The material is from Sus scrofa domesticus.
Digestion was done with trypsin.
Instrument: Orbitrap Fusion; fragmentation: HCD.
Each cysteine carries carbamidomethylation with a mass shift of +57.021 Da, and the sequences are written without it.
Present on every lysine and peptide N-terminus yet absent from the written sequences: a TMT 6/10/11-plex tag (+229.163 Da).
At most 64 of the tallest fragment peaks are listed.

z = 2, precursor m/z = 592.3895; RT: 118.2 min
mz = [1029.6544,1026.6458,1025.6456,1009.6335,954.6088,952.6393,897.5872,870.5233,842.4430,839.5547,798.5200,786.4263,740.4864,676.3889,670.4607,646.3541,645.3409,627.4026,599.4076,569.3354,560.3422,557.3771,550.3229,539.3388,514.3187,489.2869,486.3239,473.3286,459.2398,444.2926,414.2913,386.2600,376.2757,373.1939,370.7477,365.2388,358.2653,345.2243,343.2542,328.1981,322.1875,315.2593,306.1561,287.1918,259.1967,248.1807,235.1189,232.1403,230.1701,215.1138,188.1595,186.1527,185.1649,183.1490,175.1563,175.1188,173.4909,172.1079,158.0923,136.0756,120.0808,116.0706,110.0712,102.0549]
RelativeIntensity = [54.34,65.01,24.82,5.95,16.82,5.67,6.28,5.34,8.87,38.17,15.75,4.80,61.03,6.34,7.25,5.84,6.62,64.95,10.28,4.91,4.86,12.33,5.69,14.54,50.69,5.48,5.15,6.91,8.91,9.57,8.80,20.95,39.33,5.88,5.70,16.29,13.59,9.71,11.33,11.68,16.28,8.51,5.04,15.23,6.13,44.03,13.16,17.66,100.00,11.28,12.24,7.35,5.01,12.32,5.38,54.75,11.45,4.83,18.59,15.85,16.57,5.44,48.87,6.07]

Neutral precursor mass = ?
1182.764 Da, calculated as (m/z − 1.00728) × 2.

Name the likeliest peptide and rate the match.
GVQILVIGR - 0.99

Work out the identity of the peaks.
158.09: y1-17; 175.12: y1; 215.11: y2-17; 230.17: cleaved tag; 232.14: y2; 259.20: a1; 287.19: b1; 328.20: y3-17; 345.22: y3; 358.27: a2; 386.26: b2; 444.29: y4; 486.32: a3; 514.32: b3; 557.38: y5; 599.41: a4; 627.40: b4; 670.46: y6; 740.49: b5; 798.52: y7; 839.55: b6; 897.59: y8; 952.64: b7